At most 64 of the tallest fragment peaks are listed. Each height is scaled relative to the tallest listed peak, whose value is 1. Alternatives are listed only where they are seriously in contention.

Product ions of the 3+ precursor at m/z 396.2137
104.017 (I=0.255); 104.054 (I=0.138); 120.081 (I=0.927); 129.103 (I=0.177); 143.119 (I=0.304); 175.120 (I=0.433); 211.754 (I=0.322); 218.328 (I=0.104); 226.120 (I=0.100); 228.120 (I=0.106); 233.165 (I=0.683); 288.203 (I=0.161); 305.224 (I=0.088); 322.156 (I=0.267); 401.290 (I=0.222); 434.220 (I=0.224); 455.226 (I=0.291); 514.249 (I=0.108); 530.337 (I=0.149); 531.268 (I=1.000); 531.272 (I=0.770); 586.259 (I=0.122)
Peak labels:
175.12,y1
288.20,y2
401.29,y3
530.34,y4
455.23,b4
228.12,b4++
586.26,b5
226.12,b2-NH3
104.05,imm M
Putative peptide: KNPDMAELIR (prob. 99%)
Modifications: none
Elemental formula: C50H87N15O16S
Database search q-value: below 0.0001
Protein: Argininosuccinate lyase (argH, O34858)
Protein positions: 284-293
Protein's organism: Bacillus subtilis
Precursor neutral mass: 1185.619 Da

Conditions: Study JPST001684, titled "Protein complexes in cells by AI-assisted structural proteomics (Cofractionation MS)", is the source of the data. Species: Bacillus subtilis subsp. subtilis str. 168. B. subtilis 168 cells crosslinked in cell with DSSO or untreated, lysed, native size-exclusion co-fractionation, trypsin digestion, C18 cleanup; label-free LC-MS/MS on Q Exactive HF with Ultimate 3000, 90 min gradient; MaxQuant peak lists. Sample details: strain: 168. The protein sample was treated with trypsin for digestion.